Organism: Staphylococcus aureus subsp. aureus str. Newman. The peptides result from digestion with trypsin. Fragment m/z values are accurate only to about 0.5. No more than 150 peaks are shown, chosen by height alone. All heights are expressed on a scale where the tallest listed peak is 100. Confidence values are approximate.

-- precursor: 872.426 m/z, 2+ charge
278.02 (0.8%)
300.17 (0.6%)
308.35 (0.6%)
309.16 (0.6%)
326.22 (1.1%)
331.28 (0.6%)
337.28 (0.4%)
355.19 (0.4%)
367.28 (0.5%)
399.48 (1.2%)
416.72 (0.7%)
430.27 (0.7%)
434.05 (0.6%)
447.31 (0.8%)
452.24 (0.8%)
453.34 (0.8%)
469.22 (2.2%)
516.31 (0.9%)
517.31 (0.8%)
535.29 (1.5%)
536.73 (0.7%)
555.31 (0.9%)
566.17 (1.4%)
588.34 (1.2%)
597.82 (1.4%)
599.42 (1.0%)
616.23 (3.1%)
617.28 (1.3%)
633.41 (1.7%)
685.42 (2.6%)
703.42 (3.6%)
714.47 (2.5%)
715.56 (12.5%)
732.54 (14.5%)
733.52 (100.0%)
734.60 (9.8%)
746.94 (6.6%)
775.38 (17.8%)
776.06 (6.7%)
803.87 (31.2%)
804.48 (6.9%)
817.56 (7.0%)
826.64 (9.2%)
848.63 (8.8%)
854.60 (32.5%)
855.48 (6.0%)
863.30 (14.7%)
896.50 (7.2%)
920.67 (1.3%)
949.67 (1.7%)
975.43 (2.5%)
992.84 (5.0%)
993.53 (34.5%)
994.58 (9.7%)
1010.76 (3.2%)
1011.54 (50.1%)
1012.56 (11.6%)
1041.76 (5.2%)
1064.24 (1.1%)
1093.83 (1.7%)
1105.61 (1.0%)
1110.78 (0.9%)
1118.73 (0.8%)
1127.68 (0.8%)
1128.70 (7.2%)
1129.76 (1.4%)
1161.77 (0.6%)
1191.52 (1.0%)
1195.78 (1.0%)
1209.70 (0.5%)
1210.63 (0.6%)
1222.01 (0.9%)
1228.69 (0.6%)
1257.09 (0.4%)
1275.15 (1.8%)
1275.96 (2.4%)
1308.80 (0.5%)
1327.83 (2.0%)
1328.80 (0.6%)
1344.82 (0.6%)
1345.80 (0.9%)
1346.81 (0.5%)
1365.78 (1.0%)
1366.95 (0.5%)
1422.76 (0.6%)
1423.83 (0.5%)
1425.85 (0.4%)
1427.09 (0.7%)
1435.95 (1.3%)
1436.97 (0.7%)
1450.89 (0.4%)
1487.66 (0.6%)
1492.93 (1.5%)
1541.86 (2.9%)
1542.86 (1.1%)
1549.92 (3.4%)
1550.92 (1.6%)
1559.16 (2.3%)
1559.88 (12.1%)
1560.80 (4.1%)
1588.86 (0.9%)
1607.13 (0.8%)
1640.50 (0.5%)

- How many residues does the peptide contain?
  16 amino acid residues.

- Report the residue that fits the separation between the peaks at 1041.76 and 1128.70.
  The peaks are 86.94 apart, matching serine (S) with residue mass 87.03.

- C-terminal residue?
  Arginine, R.

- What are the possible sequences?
  HGGGC[+57.0215]FSGK[+8.0142]DPTK[+8.0142]VDR[+10.0083] (99%)

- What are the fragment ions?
  733.52 → y6
848.63 → y7
1041.76 → y9
1128.70 → y10
1275.96 → y11
746.94 → y13(2+)
1549.92 → y14
775.38 → y14(2+)
803.87 → y15(2+)
469.22 → b5
616.23 → b6
703.42 → b7
896.50 → b9
1011.54 → b10
1559.88 → b15
715.56 → y6-H2O
685.42 → b7-H2O
993.53 → b10-H2O
1327.83 → b13-H2O
1541.86 → b15-H2O
863.30 → precursor-H2O(2+)
617.28 → b6 iso1
734.60 → y6 iso1
994.58 → b10-H2O iso1
1012.56 → b10 iso1
1129.76 → y10 iso1
1550.92 → y14 iso1
1560.80 → b15 iso1

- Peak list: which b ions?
  b5, b6, b7, b9, b10 and b15.